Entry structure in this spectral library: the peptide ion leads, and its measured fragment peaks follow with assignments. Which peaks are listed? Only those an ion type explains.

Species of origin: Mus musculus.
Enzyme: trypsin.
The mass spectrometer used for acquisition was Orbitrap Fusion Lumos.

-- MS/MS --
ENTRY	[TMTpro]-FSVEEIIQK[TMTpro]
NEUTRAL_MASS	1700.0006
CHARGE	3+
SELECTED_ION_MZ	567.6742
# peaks
120.080 (Intensität 3) "Imm-F"
226.163 (Intensität 2) "y1^2"
241.081 (Intensität 4) "internal EE-H2O"
259.092 (Intensität 7) "internal EE"
305.214 (Intensität 10) "whole tag"
424.287 (Intensität 3) "a1"
451.319 (Intensität 55) "y1"
452.282 (Intensität 13) "b1"
521.304 (Intensität 7) "b2-H2O"
539.314 (Intensität 23) "b2"
561.367 (Intensität 13) "y2-H2O"
562.351 (Intensität 29) "y2-NH3"
579.378 (Intensität 43) "y2"
610.387 (Intensität 6) "a3"
620.372 (Intensität 8) "b3-H2O"
638.382 (Intensität 34) "b3"
692.461 (Intensität 18) "y3"
739.428 (Intensität 5) "a4"
767.424 (Intensität 52) "b4"
868.472 (Intensität 13) "a5"
878.456 (Intensität 2) "b5-H2O"
896.466 (Intensität 100) "b5"
981.555 (Intensität 4) "a6"
1009.550 (Intensität 17) "b6"
Chance of being right: 0.99

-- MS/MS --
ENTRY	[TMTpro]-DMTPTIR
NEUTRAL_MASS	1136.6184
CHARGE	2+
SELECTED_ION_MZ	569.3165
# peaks
158.092 (Intensität 14) "y1-NH3"
175.118 (Intensität 93) "y1"
271.175 (Intensität 18) "y2-NH3"
288.202 (Intensität 10) "y2"
294.181 (Intensität 9) "y5^2"
305.214 (Intensität 19) "whole tag"
420.241 (Intensität 29) "b1"
469.276 (Intensität 38) "y4-NH3"
486.302 (Intensität 26) "y4"
551.281 (Intensität 23) "b2"
634.318 (Intensität 12) "b3-H2O"
652.328 (Intensität 41) "b3"
718.390 (Intensität 100) "y6"
832.416 (Intensität 13) "b5-H2O"
850.428 (Intensität 12) "b5"
Chance of being right: 0.98

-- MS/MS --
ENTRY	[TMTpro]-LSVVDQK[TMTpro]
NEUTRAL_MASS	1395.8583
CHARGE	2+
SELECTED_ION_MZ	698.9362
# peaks
187.107 (Intensität 10) "internal SV"
305.214 (Intensität 99) "whole tag"
390.303 (Intensität 62) "a1"
418.298 (Intensität 95) "b1"
451.319 (Intensität 64) "y1"
477.335 (Intensität 11) "a2"
487.319 (Intensität 18) "b2-H2O"
505.329 (Intensität 100) "b2"
562.351 (Intensität 27) "y2-NH3"
576.403 (Intensität 27) "a3"
579.377 (Intensität 73) "y2"
586.387 (Intensität 25) "b3-H2O"
604.398 (Intensität 71) "b3"
675.471 (Intensität 10) "a4"
694.404 (Intensität 45) "y3"
703.465 (Intensität 39) "b4"
793.471 (Intensität 33) "y4"
818.492 (Intensität 93) "b5"
892.539 (Intensität 11) "y5"
946.549 (Intensität 15) "b6"
979.571 (Intensität 32) "y6"
1396.862 (Intensität 46) "prec"
Chance of being right: 0.99

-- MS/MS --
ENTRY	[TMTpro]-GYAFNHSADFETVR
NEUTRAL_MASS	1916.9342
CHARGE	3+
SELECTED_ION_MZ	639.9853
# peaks
110.071 (Intensität 79) "Imm-H"
120.080 (Intensität 42) "Imm-F"
136.075 (Intensität 9) "Imm-Y"
158.092 (Intensität 7) "y1-NH3"
175.119 (Intensität 33) "y1"
225.098 (Intensität 7) "internal HS"
274.103 (Intensität 9) "internal SAD"
274.187 (Intensität 7) "y2"
277.118 (Intensität 7) "internal FE"
358.208 (Intensität 7) "y3-NH3"
362.235 (Intensität 15) "b1"
375.234 (Intensität 21) "y3"
497.303 (Intensität 13) "a2"
525.298 (Intensität 46) "b2"
568.340 (Intensität 14) "a3"
596.335 (Intensität 81) "b3"
651.344 (Intensität 81) "y5"
715.408 (Intensität 18) "a4"
743.403 (Intensität 41) "b4"
766.371 (Intensität 24) "y6"
829.451 (Intensität 12) "a5"
837.407 (Intensität 46) "y7"
857.444 (Intensität 60) "b5"
906.427 (Intensität 10) "y8-H2O"
924.439 (Intensität 100) "y8"
1043.486 (Intensität 12) "y9-H2O"
1061.497 (Intensität 28) "y9"
1158.516 (Intensität 8) "y10-NH3"
1175.539 (Intensität 14) "y10"
1250.576 (Intensität 7) "b9-NH3"
1322.606 (Intensität 8) "y11"
Chance of being right: 0.99